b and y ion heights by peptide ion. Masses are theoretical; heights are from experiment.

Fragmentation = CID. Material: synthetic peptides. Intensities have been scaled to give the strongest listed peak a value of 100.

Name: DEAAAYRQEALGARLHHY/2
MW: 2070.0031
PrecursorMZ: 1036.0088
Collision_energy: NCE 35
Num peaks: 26
319.140 1 y2+
456.199 2 y3+
569.283 2 y4+
673.820 1 b13++
725.384 4 y5+
751.871 3 b14++
777.353 4 b7+
796.421 2 y6+
807.418 2 y13++
808.413 1 b15++
842.937 3 y14++
853.443 5 y7+
876.942 9 b16++
878.456 4 y15++
905.411 6 b8+
913.974 29 y16++
945.472 25 b17++
966.527 3 y8+
978.495 100 y17++
1037.564 2 y9+
1105.491 1 b10+
1166.607 2 y10+
1218.575 3 b11+
1275.596 1 b12+
1294.665 6 y11+
1346.634 2 b13+

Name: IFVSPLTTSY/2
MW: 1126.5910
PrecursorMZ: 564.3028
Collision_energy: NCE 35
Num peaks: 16
182.081 27 y1+
261.160 24 b2+
269.113 18 y2+
360.228 23 b3+
370.161 36 y3+
447.260 60 b4+
471.209 33 y4+
544.313 6 b5+
584.293 2 y5+
657.397 35 b6+
681.345 100 y6+
758.445 48 b7+
768.377 37 y7+
859.492 19 b8+
867.446 7 y8+
946.524 52 b9+

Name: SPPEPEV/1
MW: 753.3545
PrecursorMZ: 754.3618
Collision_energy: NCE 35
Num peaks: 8
282.145 4 b3+
344.182 100 y3+
411.187 94 b4+
473.224 2 y4+
508.240 3 b5+
570.277 65 y5+
637.283 29 b6+
667.330 23 y6+

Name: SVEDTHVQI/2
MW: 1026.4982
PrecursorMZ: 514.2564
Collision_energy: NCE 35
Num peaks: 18
187.108 28 b2+
260.160 6 y2+
299.171 1 y5++
316.150 6 b3+
356.685 5 y6++
359.229 5 y3+
421.206 15 y7++
431.177 17 b4+
448.709 70 b8++
470.740 6 y8++
496.288 100 y4+
532.225 7 b5+
597.336 7 y5+
669.284 6 b6+
712.362 19 y6+
768.352 14 b7+
841.405 89 y7+
896.411 31 b8+

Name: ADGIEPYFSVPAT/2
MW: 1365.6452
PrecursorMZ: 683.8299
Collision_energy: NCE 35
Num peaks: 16
288.155 44 y3+
357.177 4 b4+
387.224 4 y4+
474.256 9 y5+
486.219 27 b5+
583.272 10 b6+
621.324 15 y6+
746.336 9 b7+
784.388 3 y7+
881.440 51 y8+
893.404 21 b8+
980.436 15 b9+
1010.483 7 y9+
1079.504 100 b10+
1123.567 2 y10+
1247.594 10 b12+

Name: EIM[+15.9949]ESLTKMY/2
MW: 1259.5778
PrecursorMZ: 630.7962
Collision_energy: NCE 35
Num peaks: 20
182.081 30 y1+
243.134 5 b2+
313.122 68 y2+
390.169 35 b3+
441.217 38 y3+
474.739 46 b8++
509.733 16 y8++
519.212 11 b4+
540.259 95 b9++
542.264 51 y4+
566.275 5 y9++
606.244 5 b5+
655.348 16 y5+
719.328 11 b6+
742.380 16 y6+
820.376 35 b7+
871.423 19 y7+
948.471 78 b8+
1018.458 19 y8+
1079.511 100 b9+